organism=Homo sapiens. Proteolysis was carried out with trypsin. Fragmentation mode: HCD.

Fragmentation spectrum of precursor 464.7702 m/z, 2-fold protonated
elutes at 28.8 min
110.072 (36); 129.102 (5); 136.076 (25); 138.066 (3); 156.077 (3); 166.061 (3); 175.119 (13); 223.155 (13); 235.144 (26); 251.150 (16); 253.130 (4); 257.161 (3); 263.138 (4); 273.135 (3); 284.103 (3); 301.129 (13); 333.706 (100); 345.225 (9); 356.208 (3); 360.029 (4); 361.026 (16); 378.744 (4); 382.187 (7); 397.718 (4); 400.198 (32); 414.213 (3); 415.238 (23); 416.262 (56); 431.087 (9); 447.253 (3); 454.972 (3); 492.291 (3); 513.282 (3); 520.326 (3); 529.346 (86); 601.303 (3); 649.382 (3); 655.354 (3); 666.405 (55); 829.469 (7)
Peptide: VYHLAAVR
Certainty: 0.99
Other candidates: none close
Modified residues: none; Monoisotopic mass: 927.5290 Da; Matched intensity: 88%; Bond coverage: 7 of 7; Measured neutral mass: 927.526 Da
Fragment matches: {"110.07": "imm H", "136.08": "imm Y", "175.12": "y1", "223.16": "internal HL-CO", "235.14": "a2", "251.15": "internal HL", "257.16": "y2-NH3", "263.14": "b2", "273.14": "internal YH-CO", "301.13": "internal YH", "333.71": "y6^2+", "345.23": "y3", "382.19": "b3-H2O", "400.20": "b3", "414.21": "internal YHL", "415.24": "y7^2+", "416.26": "y4", "513.28": "b4", "529.35": "y5", "649.38": "y6-NH3", "655.35": "b6", "666.41": "y6", "829.47": "y7"}